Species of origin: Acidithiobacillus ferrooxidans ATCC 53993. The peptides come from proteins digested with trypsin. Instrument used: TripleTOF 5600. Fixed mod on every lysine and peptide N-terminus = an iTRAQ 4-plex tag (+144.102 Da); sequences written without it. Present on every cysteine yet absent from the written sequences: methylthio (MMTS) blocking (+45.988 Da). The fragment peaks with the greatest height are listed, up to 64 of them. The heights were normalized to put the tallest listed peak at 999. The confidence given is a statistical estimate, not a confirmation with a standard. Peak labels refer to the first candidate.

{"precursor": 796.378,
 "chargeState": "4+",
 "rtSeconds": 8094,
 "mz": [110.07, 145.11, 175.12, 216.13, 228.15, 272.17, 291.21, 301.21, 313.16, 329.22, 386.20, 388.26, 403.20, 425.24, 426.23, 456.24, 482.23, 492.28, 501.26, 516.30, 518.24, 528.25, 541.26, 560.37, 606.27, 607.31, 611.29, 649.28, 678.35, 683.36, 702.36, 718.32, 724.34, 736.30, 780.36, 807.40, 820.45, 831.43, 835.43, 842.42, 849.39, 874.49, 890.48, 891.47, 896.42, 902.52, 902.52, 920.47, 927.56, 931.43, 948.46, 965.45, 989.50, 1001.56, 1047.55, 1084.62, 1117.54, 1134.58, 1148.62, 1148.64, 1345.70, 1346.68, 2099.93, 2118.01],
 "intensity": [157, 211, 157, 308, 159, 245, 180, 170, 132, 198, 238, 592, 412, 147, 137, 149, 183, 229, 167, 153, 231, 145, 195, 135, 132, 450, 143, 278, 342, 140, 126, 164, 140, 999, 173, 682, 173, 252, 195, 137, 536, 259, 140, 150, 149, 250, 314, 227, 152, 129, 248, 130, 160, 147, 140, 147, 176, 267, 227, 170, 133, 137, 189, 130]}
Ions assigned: 175.12 = y1, 403.20 = y3, 518.24 = y4, 649.28 = y5, 736.30 = y6, 849.39 = y7, 948.46 = y8, 1047.55 = y9, 1134.58 = y10, 607.31 = b4, 678.35 = b5, 807.40 = b6, 920.47 = b7, 931.43 = y8-NH3, 1117.54 = y10-NH3, 989.50 = b8-H2O, 965.45 = b16-H2O++, 2118.01 = b18-H2O, 110.07 = imm. H, 145.11 = tag ion
Plausible peptides:
* ALYDAELSQMQTHISDTSVVLSMDNNR: 0.99
Modified residues: only the fixed ones
Elemental formula: C130[13C]3H216N37[15N]O48S2
Theoretical neutral mass: 3181.5142 Da
Cleavages seen: 13 of 26
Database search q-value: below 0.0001
Order not fixed by the main ion series: A1-D4, S8-T17